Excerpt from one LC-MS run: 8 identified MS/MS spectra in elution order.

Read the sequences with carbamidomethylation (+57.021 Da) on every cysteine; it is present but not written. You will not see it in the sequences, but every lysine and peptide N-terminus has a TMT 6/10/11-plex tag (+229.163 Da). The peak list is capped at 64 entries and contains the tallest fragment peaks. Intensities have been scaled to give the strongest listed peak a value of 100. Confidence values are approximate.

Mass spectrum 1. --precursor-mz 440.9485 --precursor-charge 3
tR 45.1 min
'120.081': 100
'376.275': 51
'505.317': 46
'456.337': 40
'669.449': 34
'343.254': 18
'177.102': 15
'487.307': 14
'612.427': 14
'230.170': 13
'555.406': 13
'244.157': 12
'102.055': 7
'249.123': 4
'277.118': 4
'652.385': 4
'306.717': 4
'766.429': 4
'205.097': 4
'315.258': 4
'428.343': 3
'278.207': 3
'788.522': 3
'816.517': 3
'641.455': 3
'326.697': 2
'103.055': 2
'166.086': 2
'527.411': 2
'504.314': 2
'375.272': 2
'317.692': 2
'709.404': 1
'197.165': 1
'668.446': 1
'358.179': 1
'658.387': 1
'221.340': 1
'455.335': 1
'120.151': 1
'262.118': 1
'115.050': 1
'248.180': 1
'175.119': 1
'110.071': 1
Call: LLVGGFEK
Chance of being right: 0.99
Cleavages seen: 7 of 7 | Neutral mass: 1319.824 Da
Fragment annotation:
'120.081': 100 [imm(F)]
'376.275': 51 [y1]
'505.317': 46 [y2]
'456.337': 40 [b2]
'669.449': 34 [b5]
'343.254': 18 [b1]
'177.102': 15 [GF-CO internal]
'487.307': 14 [y2-H2O]
'612.427': 14 [b4]
'230.170': 13 [whole tag]
'555.406': 13 [b3]
'244.157': 12 [y2-H2O++]
'102.055': 7 [imm(E)]
'249.123': 4 [FE-CO internal]
'277.118': 4 [FE internal]
'652.385': 4 [y3]
'306.717': 4 [none]
'766.429': 4 [y5]
'205.097': 4 [GF internal]
'315.258': 4 [a1]
'428.343': 3 [a2]
'278.207': 3 [none]
'788.522': 3 [a6]
'816.517': 3 [b6]
'641.455': 3 [a5]
'326.697': 2 [y3++]
'103.055': 2 [none]
'166.086': 2 [none]
'527.411': 2 [a3]
'504.314': 2 [none]
'375.272': 2 [none]
'317.692': 2 [y3-H2O++]
'709.404': 1 [y4]
'197.165': 1 [none]
'668.446': 1 [none]
'358.179': 1 [none]
'658.387': 1 [none]
'221.340': 1 [none]
'455.335': 1 [none]
'120.151': 1 [none]
'262.118': 1 [GGF internal]
'115.050': 1 [GG internal]
'248.180': 1 [none]
'175.119': 1 [none]
'110.071': 1 [none]

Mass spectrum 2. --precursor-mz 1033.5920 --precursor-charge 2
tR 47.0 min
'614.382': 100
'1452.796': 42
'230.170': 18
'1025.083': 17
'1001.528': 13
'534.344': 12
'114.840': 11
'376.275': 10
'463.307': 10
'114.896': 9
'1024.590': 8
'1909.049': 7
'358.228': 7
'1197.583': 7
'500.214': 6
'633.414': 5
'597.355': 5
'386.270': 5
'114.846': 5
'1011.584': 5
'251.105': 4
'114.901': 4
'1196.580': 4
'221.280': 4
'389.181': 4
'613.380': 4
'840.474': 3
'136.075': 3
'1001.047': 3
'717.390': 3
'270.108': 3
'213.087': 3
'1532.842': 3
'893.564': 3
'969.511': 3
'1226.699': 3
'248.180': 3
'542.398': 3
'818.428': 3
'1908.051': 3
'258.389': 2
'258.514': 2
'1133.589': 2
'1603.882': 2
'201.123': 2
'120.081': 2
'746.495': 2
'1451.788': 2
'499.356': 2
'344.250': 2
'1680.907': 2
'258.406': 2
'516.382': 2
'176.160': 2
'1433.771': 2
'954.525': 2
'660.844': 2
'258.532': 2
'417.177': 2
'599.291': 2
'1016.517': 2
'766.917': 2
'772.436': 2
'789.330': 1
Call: RLDPETTMFLVASK
Chance of being right: 0.99
Cleavages seen: 10 of 13 | Neutral mass: 2065.169 Da
Fragment annotation:
'614.382': 100 [b3]
'1452.796': 42 [y11]
'230.170': 18 [whole tag]
'1025.083': 17 [precursor-NH3++]
'1001.528': 13 [none]
'534.344': 12 [y3]
'114.840': 11 [none]
'376.275': 10 [y1]
'463.307': 10 [y2]
'114.896': 9 [none]
'1024.590': 8 [none]
'1909.049': 7 [none]
'358.228': 7 [none]
'1197.583': 7 [none]
'500.214': 6 [none]
'633.414': 5 [y4]
'597.355': 5 [b3-NH3]
'386.270': 5 [b1]
'114.846': 5 [none]
'1011.584': 5 [none]
'251.105': 4 [none]
'114.901': 4 [none]
'1196.580': 4 [none]
'221.280': 4 [none]
'389.181': 4 [none]
'613.380': 4 [none]
'840.474': 3 [b5]
'136.075': 3 [none]
'1001.047': 3 [none]
'717.390': 3 [b10++]
'270.108': 3 [none]
'213.087': 3 [DP internal]
'1532.842': 3 [b11]
'893.564': 3 [y6]
'969.511': 3 [none]
'1226.699': 3 [y9]
'248.180': 3 [none]
'542.398': 3 [none]
'818.428': 3 [none]
'1908.051': 3 [none]
'258.389': 2 [none]
'258.514': 2 [none]
'1133.589': 2 [none]
'1603.882': 2 [b12]
'201.123': 2 [none]
'120.081': 2 [imm(F)]
'746.495': 2 [y5]
'1451.788': 2 [none]
'499.356': 2 [b2]
'344.250': 2 [none]
'1680.907': 2 [y13]
'258.406': 2 [none]
'516.382': 2 [none]
'176.160': 2 [none]
'1433.771': 2 [b10]
'954.525': 2 [none]
'660.844': 2 [b9++]
'258.532': 2 [none]
'417.177': 2 [none]
'599.291': 2 [none]
'1016.517': 2 [none]
'766.917': 2 [b11++]
'772.436': 2 [none]
'789.330': 1 [none]

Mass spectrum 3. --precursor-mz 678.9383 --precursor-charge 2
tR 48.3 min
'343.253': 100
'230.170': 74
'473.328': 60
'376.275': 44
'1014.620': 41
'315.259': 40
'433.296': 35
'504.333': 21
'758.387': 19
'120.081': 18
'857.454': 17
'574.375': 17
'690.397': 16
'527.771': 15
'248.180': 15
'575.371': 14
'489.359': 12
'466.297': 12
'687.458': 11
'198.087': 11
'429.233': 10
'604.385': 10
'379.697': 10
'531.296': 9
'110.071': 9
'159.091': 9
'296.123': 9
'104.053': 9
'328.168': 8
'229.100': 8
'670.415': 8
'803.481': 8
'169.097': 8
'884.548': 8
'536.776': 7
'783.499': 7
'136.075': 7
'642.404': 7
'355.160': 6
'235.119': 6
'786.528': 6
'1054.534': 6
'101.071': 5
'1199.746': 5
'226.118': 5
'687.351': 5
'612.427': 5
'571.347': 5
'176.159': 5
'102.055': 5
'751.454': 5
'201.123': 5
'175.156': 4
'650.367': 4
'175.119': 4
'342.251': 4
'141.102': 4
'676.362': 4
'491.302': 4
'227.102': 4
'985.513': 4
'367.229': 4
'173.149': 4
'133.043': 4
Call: LPMVLTPK
Chance of being right: 0.99
Cleavages seen: 6 of 7 | Neutral mass: 1355.862 Da
Fragment annotation:
'343.253': 100 [b1]
'230.170': 74 [whole tag]
'473.328': 60 [y2]
'376.275': 44 [y1]
'1014.620': 41 [y7]
'315.259': 40 [a1]
'433.296': 35 [none]
'504.333': 21 [none]
'758.387': 19 [none]
'120.081': 18 [none]
'857.454': 17 [none]
'574.375': 17 [y3]
'690.397': 16 [none]
'527.771': 15 [none]
'248.180': 15 [none]
'575.371': 14 [none]
'489.359': 12 [none]
'466.297': 12 [none]
'687.458': 11 [y4]
'198.087': 11 [none]
'429.233': 10 [none]
'604.385': 10 [none]
'379.697': 10 [none]
'531.296': 9 [none]
'110.071': 9 [none]
'159.091': 9 [none]
'296.123': 9 [none]
'104.053': 9 [imm(M)]
'328.168': 8 [PMV internal]
'229.100': 8 [PM internal]
'670.415': 8 [b4]
'803.481': 8 [none]
'169.097': 8 [none]
'884.548': 8 [b6]
'536.776': 7 [none]
'783.499': 7 [b5]
'136.075': 7 [none]
'642.404': 7 [none]
'355.160': 6 [none]
'235.119': 6 [none]
'786.528': 6 [y5]
'1054.534': 6 [none]
'101.071': 5 [none]
'1199.746': 5 [none]
'226.118': 5 [none]
'687.351': 5 [none]
'612.427': 5 [none]
'571.347': 5 [b3]
'176.159': 5 [none]
'102.055': 5 [none]
'751.454': 5 [none]
'201.123': 5 [none]
'175.156': 4 [none]
'650.367': 4 [none]
'175.119': 4 [none]
'342.251': 4 [none]
'141.102': 4 [none]
'676.362': 4 [none]
'491.302': 4 [none]
'227.102': 4 [none]
'985.513': 4 [none]
'367.229': 4 [none]
'173.149': 4 [none]
'133.043': 4 [none]

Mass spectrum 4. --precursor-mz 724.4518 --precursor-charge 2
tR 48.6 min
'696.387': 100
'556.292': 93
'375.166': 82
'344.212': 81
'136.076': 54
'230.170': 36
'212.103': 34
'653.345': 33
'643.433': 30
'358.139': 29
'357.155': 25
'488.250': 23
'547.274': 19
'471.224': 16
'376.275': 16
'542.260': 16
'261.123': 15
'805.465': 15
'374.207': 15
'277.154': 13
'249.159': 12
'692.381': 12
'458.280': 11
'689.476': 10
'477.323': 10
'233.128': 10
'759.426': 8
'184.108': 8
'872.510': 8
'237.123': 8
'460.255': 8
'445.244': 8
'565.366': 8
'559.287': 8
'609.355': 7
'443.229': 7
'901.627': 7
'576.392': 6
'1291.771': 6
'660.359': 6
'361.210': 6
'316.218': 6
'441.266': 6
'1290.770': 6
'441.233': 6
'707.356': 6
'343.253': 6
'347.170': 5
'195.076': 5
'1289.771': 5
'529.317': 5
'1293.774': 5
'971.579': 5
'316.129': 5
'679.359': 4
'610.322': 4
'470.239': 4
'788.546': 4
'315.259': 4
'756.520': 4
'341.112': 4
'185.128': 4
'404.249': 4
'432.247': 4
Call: MADLVLVTK
Chance of being right: 0.90
Cleavages seen: 8 of 8 | Neutral mass: 1446.889 Da
Fragment annotation:
'696.387': 100 [none]
'556.292': 93 [none]
'375.166': 82 [none]
'344.212': 81 [none]
'136.076': 54 [none]
'230.170': 36 [whole tag]
'212.103': 34 [none]
'653.345': 33 [none]
'643.433': 30 [none]
'358.139': 29 [none]
'357.155': 25 [none]
'488.250': 23 [none]
'547.274': 19 [b3]
'471.224': 16 [none]
'376.275': 16 [y1]
'542.260': 16 [none]
'261.123': 15 [none]
'805.465': 15 [none]
'374.207': 15 [none]
'277.154': 13 [none]
'249.159': 12 [none]
'692.381': 12 [none]
'458.280': 11 [none]
'689.476': 10 [y4]
'477.323': 10 [y2]
'233.128': 10 [none]
'759.426': 8 [b5]
'184.108': 8 [none]
'872.510': 8 [b6]
'237.123': 8 [none]
'460.255': 8 [none]
'445.244': 8 [none]
'565.366': 8 [none]
'559.287': 8 [none]
'609.355': 7 [none]
'443.229': 7 [none]
'901.627': 7 [y6]
'576.392': 6 [y3]
'1291.771': 6 [none]
'660.359': 6 [b4]
'361.210': 6 [b1]
'316.218': 6 [none]
'441.266': 6 [none]
'1290.770': 6 [none]
'441.233': 6 [none]
'707.356': 6 [none]
'343.253': 6 [none]
'347.170': 5 [none]
'195.076': 5 [none]
'1289.771': 5 [none]
'529.317': 5 [none]
'1293.774': 5 [none]
'971.579': 5 [b7]
'316.129': 5 [none]
'679.359': 4 [none]
'610.322': 4 [none]
'470.239': 4 [none]
'788.546': 4 [y5]
'315.259': 4 [none]
'756.520': 4 [none]
'341.112': 4 [none]
'185.128': 4 [none]
'404.249': 4 [a2]
'432.247': 4 [b2]

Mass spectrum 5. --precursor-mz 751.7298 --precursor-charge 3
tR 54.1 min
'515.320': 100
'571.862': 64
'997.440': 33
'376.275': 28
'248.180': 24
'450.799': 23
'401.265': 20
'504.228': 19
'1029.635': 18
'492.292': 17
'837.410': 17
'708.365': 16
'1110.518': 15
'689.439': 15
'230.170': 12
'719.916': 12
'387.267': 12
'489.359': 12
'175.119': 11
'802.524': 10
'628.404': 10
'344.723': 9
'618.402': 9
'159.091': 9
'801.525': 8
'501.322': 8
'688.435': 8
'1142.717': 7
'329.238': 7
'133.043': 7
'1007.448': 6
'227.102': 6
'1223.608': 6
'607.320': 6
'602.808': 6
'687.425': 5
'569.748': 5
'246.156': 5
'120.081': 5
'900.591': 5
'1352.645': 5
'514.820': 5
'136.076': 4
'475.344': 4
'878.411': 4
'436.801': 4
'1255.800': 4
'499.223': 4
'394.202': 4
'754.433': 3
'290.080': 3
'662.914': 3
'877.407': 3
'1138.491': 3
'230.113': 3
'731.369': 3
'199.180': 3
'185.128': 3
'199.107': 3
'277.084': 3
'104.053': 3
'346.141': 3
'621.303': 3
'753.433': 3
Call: VNQCM[Oxidation]EMVDVIAELK
Chance of being right: 0.90
Cleavages seen: 10 of 14 | Neutral mass: 2252.168 Da
Fragment annotation:
'515.320': 100 [none]
'571.862': 64 [none]
'997.440': 33 [none]
'376.275': 28 [y1]
'248.180': 24 [none]
'450.799': 23 [none]
'401.265': 20 [none]
'504.228': 19 [none]
'1029.635': 18 [none]
'492.292': 17 [none]
'837.410': 17 [none]
'708.365': 16 [none]
'1110.518': 15 [none]
'689.439': 15 [y4]
'230.170': 12 [whole tag]
'719.916': 12 [none]
'387.267': 12 [none]
'489.359': 12 [y2]
'175.119': 11 [none]
'802.524': 10 [y5]
'628.404': 10 [none]
'344.723': 9 [none]
'618.402': 9 [y3]
'159.091': 9 [none]
'801.525': 8 [none]
'501.322': 8 [none]
'688.435': 8 [none]
'1142.717': 7 [none]
'329.238': 7 [b1]
'133.043': 7 [imm(C(cam))]
'1007.448': 6 [b6]
'227.102': 6 [none]
'1223.608': 6 [none]
'607.320': 6 [none]
'602.808': 6 [none]
'687.425': 5 [none]
'569.748': 5 [none]
'246.156': 5 [none]
'120.081': 5 [none]
'900.591': 5 [none]
'1352.645': 5 [none]
'514.820': 5 [none]
'136.076': 4 [none]
'475.344': 4 [none]
'878.411': 4 [b5]
'436.801': 4 [none]
'1255.800': 4 [none]
'499.223': 4 [none]
'394.202': 4 [none]
'754.433': 3 [none]
'290.080': 3 [none]
'662.914': 3 [none]
'877.407': 3 [none]
'1138.491': 3 [b7]
'230.113': 3 [none]
'731.369': 3 [b4]
'199.180': 3 [none]
'185.128': 3 [none]
'199.107': 3 [none]
'277.084': 3 [none]
'104.053': 3 [imm(M)]
'346.141': 3 [none]
'621.303': 3 [none]
'753.433': 3 [none]

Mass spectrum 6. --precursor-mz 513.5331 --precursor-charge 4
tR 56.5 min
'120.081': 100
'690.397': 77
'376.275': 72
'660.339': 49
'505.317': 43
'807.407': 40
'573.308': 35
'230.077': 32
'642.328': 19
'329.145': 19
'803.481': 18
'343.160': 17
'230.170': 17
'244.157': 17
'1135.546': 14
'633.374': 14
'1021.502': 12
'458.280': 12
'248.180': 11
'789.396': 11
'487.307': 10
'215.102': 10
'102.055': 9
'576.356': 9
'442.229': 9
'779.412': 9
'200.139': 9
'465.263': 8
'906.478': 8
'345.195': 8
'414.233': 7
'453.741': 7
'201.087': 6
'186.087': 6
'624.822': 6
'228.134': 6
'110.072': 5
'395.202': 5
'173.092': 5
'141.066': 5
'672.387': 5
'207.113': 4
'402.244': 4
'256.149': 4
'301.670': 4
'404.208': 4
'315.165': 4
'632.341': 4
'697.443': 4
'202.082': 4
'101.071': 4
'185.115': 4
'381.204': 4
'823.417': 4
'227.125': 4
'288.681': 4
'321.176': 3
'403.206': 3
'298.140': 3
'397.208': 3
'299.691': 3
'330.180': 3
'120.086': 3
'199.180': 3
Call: DIDSFVDNIIGGAEK
Chance of being right: 0.99
Cleavages seen: 14 of 14 | Neutral mass: 2050.103 Da
Fragment annotation:
'120.081': 100 [imm(F)]
'690.397': 77 [y5]
'376.275': 72 [y1]
'660.339': 49 [b4]
'505.317': 43 [y2]
'807.407': 40 [b5]
'573.308': 35 [b3]
'230.077': 32 [DN internal]
'642.328': 19 [b4-H2O]
'329.145': 19 [VDN internal]
'803.481': 18 [y6]
'343.160': 17 [DNI internal]
'230.170': 17 [whole tag]
'244.157': 17 [y2-H2O++]
'1135.546': 14 [b8]
'633.374': 14 [y4]
'1021.502': 12 [b7]
'458.280': 12 [b2]
'248.180': 11 [none]
'789.396': 11 [b5-H2O]
'487.307': 10 [y2-H2O]
'215.102': 10 [VD internal]
'102.055': 9 [imm(E)]
'576.356': 9 [y3]
'442.229': 9 [VDNI internal]
'779.412': 9 [a5]
'200.139': 9 [NI-CO internal]
'465.263': 8 [none]
'906.478': 8 [b6]
'345.195': 8 [b1]
'414.233': 7 [none]
'453.741': 7 [none]
'201.087': 6 [AE internal]
'186.087': 6 [GGA internal]
'624.822': 6 [none]
'228.134': 6 [NI internal]
'110.072': 5 [none]
'395.202': 5 [none]
'173.092': 5 [AE-CO internal]
'141.066': 5 [none]
'672.387': 5 [y5-H2O]
'207.113': 4 [none]
'402.244': 4 [y6++]
'256.149': 4 [none]
'301.670': 4 [none]
'404.208': 4 [none]
'315.165': 4 [none]
'632.341': 4 [a4]
'697.443': 4 [none]
'202.082': 4 [DN-CO internal]
'101.071': 4 [none]
'185.115': 4 [none]
'381.204': 4 [none]
'823.417': 4 [none]
'227.125': 4 [none]
'288.681': 4 [y3++]
'321.176': 3 [none]
'403.206': 3 [none]
'298.140': 3 [none]
'397.208': 3 [none]
'299.691': 3 [none]
'330.180': 3 [none]
'120.086': 3 [none]
'199.180': 3 [none]

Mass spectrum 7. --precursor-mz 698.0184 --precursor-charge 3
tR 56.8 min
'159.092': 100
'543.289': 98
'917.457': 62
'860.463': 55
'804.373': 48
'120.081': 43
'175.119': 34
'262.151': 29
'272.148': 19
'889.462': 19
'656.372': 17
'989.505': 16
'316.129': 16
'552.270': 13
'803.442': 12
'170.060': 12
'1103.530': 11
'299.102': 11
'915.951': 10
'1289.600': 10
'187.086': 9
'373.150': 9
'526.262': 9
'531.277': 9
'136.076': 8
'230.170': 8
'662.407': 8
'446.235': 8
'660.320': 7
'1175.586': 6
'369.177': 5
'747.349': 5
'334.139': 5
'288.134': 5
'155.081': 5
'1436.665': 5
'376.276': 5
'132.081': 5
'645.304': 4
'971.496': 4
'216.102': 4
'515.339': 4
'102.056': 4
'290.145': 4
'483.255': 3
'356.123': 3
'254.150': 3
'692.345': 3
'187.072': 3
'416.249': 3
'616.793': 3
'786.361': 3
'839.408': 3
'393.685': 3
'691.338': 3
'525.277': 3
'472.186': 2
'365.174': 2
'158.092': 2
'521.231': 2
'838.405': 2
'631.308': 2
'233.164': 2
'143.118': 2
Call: WDESGIWEGFIPGVDR
Chance of being right: 0.99
Cleavages seen: 14 of 15 | Neutral mass: 2091.033 Da
Fragment annotation:
'159.092': 100 [imm(W)]
'543.289': 98 [y5]
'917.457': 62 [b6]
'860.463': 55 [y8]
'804.373': 48 [b5]
'120.081': 43 [imm(F)]
'175.119': 34 [y1]
'262.151': 29 [none]
'272.148': 19 [y5++]
'889.462': 19 [a6]
'656.372': 17 [y6]
'989.505': 16 [y9]
'316.129': 16 [WE internal]
'552.270': 13 [none]
'803.442': 12 [y7]
'170.060': 12 [none]
'1103.530': 11 [b7]
'299.102': 11 [none]
'915.951': 10 [none]
'1289.600': 10 [b9]
'187.086': 9 [none]
'373.150': 9 [WEG internal]
'526.262': 9 [y5-NH3]
'531.277': 9 [b2]
'136.076': 8 [none]
'230.170': 8 [whole tag]
'662.407': 8 [none]
'446.235': 8 [y4]
'660.320': 7 [b3]
'1175.586': 6 [y10]
'369.177': 5 [PGVD internal]
'747.349': 5 [b4]
'334.139': 5 [EGF internal]
'288.134': 5 [WE-CO internal]
'155.081': 5 [PG internal]
'1436.665': 5 [b10]
'376.276': 5 [none]
'132.081': 5 [none]
'645.304': 4 [none]
'971.496': 4 [y9-H2O]
'216.102': 4 [none]
'515.339': 4 [none]
'102.056': 4 [imm(E)]
'290.145': 4 [y2]
'483.255': 3 [none]
'356.123': 3 [none]
'254.150': 3 [PGV internal]
'692.345': 3 [precursor-NH3+++]
'187.072': 3 [EG internal]
'416.249': 3 [b1]
'616.793': 3 [none]
'786.361': 3 [b5-H2O]
'839.408': 3 [none]
'393.685': 3 [none]
'691.338': 3 [none]
'525.277': 3 [y5-H2O]
'472.186': 2 [none]
'365.174': 2 [none]
'158.092': 2 [y1-NH3]
'521.231': 2 [none]
'838.405': 2 [none]
'631.308': 2 [none]
'233.164': 2 [none]
'143.118': 2 [none]

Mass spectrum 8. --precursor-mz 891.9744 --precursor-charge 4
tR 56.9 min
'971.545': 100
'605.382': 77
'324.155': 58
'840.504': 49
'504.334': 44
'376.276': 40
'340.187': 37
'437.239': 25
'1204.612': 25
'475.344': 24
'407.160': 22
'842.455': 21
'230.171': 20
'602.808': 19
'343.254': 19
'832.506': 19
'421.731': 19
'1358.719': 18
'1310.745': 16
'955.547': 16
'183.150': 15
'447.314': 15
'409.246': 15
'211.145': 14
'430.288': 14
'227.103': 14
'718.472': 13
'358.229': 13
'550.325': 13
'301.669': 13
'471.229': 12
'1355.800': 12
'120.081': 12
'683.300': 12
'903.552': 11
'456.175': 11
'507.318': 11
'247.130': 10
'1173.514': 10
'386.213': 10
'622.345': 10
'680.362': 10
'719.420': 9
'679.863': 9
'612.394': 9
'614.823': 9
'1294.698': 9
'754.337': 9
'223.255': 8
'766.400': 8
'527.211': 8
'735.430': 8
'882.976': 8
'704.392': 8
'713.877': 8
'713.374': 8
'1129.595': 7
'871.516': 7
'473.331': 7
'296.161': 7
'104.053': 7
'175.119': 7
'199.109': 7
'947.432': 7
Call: LPTALDMPPEIISEPIEMPDDQANITGAK
Chance of being right: 0.90
Cleavages seen: 13 of 28 | Neutral mass: 3563.868 Da
Fragment annotation:
'971.545': 100 [b7]
'605.382': 77 [y4]
'324.155': 58 [PPE internal]
'840.504': 49 [b6]
'504.334': 44 [y3]
'376.276': 40 [y1]
'340.187': 37 [PEI internal]
'437.239': 25 [PPEI internal]
'1204.612': 25 [none]
'475.344': 24 [none]
'407.160': 22 [none]
'842.455': 21 [none]
'230.171': 20 [whole tag]
'602.808': 19 [none]
'343.254': 19 [b1]
'832.506': 19 [y6]
'421.731': 19 [none]
'1358.719': 18 [y11]
'1310.745': 16 [none]
'955.547': 16 [none]
'183.150': 15 [PI-CO internal]
'447.314': 15 [y2]
'409.246': 15 [none]
'211.145': 14 [PI internal]
'430.288': 14 [y2-NH3]
'227.103': 14 [PE internal]
'718.472': 13 [y5]
'358.229': 13 [none]
'550.325': 13 [PPEII internal]
'301.669': 13 [none]
'471.229': 12 [PIEM internal]
'1355.800': 12 [none]
'120.081': 12 [none]
'683.300': 12 [none]
'903.552': 11 [y7]
'456.175': 11 [PDDQ internal]
'507.318': 11 [none]
'247.130': 10 [none]
'1173.514': 10 [none]
'386.213': 10 [none]
'622.345': 10 [none]
'680.362': 10 [y11++ 13C]
'719.420': 9 [none]
'679.863': 9 [y11++]
'612.394': 9 [b4]
'614.823': 9 [none]
'1294.698': 9 [b10]
'754.337': 9 [none]
'223.255': 8 [none]
'766.400': 8 [none]
'527.211': 8 [PDDQA internal]
'735.430': 8 [none]
'882.976': 8 [none]
'704.392': 8 [none]
'713.877': 8 [none]
'713.374': 8 [none]
'1129.595': 7 [y9-NH3]
'871.516': 7 [none]
'473.331': 7 [none]
'296.161': 7 [none]
'104.053': 7 [imm(M)]
'175.119': 7 [none]
'199.109': 7 [PT internal]
'947.432': 7 [none]

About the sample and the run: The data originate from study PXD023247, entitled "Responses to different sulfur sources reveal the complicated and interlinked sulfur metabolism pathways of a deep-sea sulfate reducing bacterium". The biological material was derived from Oceanidesulfovibrio marinus. Sample conditions: run type: fraction series; strain: CS1; material: cells. Proteolytic enzyme: trypsin. Instrument = Q Exactive Plus; fragmentation = HCD.